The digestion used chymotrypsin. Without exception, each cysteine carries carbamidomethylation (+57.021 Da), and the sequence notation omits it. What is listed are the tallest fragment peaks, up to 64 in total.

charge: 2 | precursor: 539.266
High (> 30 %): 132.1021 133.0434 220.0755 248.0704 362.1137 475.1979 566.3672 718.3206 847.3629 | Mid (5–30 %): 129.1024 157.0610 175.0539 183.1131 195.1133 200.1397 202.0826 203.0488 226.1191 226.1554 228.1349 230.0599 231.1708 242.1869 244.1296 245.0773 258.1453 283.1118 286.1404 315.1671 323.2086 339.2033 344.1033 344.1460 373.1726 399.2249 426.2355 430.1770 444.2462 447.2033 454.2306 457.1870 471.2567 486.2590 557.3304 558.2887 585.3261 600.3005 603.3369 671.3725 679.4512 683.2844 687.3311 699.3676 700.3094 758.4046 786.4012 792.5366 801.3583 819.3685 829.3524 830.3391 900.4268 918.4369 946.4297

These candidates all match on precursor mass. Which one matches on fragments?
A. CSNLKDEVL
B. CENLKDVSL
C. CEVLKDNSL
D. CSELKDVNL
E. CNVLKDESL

Candidate A: CSNLKDEVL.

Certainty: 99%
Fragment matches:
- 847.3629: b7
- 132.1021: y1
- 362.1137: b3
- 475.1979: b4
- 133.0434: a1
- 718.3206: b6
- 248.0704: b2
- 220.0755: a2
- 819.3685: a7
- 344.1033: b3-H2O
- 447.2033: a4
- 830.3391: b7-NH3
- 700.3094: b6-H2O
- 918.4369: a8
- 245.0773: internal DE
- 829.3524: b7-H2O
- 231.1708: y2
- 603.3369: y5
- 946.4297: b8
- 230.0599: b2-H2O
- 471.2567: internal NLKD
- 585.3261: y5-H2O
- 244.1296: internal KD
- 373.1726: internal KDE
- 344.1460: internal DEV
- 486.2590: internal LKDE
- 200.1397: internal NL-CO
- 202.0826: internal SN
- 228.1349: internal NL
- 457.1870: b4-H2O
- 242.1869: internal LK
- 315.1671: internal SNL